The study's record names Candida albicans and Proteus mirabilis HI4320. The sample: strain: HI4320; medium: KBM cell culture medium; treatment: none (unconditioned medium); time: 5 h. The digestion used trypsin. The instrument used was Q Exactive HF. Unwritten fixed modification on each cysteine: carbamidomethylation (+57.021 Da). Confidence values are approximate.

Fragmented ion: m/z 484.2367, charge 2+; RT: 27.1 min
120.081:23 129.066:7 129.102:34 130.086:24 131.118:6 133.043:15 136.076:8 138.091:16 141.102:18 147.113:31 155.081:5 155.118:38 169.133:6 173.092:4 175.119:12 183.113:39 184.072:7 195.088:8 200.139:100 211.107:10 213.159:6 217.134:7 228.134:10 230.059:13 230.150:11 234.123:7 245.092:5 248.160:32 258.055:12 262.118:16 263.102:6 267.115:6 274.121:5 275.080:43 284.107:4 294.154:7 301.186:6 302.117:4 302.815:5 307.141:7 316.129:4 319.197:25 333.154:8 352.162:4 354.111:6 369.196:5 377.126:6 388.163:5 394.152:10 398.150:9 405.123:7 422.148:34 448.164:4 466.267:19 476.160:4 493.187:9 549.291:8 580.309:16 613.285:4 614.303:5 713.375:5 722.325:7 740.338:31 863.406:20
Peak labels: a2 at 200.139 | y1-H2O at 129.102 | int(CNF) at 422.148 | y2 at 248.160 | y6 at 740.338 | y1 at 147.113 | y3 at 319.197 | y1-NH3 at 130.086 | immonium F at 120.081 | y4 at 466.267 | y5 at 580.309 | immonium C(cam) at 133.043 | y2-H2O at 230.150 | b2 at 228.134 | b2-NH3 at 211.107 | int(CNFA) at 493.187 | int(NFA) at 333.154 | y6-H2O at 722.325 | y3-H2O at 301.186 | b3 at 388.163
Best candidate: NLCNFATK
Est. probability: 0.99
Mods: only the fixed ones
Chemical formula: C41H66N12O13S
Precursor mass error: -0.5 ppm
Bonds covered: 6 of 7
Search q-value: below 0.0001
Protein: Glyoxalase (elbB, B4EXM9)
Protein positions: 100-107
Organism: Proteus mirabilis
Measured neutral mass: 966.459 Da
Stretches of unproven order: N1-L2